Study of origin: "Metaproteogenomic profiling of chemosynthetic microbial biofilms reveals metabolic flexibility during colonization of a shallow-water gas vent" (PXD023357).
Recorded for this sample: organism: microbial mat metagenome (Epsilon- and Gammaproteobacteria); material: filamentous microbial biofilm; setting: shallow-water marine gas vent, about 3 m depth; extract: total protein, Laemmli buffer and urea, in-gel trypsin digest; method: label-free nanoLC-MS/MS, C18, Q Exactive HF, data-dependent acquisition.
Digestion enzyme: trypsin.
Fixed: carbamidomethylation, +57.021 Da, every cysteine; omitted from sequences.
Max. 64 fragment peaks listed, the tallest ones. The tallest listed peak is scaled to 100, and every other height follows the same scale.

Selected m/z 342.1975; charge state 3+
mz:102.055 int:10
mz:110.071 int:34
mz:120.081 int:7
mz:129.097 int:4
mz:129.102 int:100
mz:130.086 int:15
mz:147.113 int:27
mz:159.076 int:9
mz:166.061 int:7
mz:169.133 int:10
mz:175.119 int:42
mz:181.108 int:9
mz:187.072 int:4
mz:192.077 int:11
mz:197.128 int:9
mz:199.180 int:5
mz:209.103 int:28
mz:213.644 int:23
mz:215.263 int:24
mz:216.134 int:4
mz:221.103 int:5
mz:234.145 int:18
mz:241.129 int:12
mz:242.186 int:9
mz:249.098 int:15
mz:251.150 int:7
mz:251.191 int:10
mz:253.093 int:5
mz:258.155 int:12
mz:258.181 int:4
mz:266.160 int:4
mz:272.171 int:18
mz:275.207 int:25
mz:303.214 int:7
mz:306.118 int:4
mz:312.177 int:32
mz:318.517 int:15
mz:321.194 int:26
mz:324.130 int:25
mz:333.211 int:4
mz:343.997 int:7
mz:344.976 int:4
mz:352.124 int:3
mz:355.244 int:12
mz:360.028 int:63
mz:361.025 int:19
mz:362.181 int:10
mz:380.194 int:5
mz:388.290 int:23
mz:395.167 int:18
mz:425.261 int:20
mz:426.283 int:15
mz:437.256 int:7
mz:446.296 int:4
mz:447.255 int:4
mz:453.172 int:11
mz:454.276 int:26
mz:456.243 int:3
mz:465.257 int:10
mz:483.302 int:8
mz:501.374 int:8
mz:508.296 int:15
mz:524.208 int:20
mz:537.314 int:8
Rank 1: AHDAELLKK 0.50 or AHDAELIKK 0.50
These differ only by I and L, which have the same mass.
Measured neutral mass: 1023.571 Da
Fragment assignments, taking the likeliest candidate:
102.06 Imm-E
110.07 Imm-H
129.10 y_1-H2O
130.09 y_1-NH3
147.11 y_1
181.11 a_2
209.10 b_2
251.19 y_4 2+
258.18 y_2-NH3
275.21 y_2
306.12 b_3-H2O
318.52 y_8 3+
324.13 b_3
388.29 y_3
395.17 b_4
453.17 int. HDAE
501.37 y_4
524.21 b_5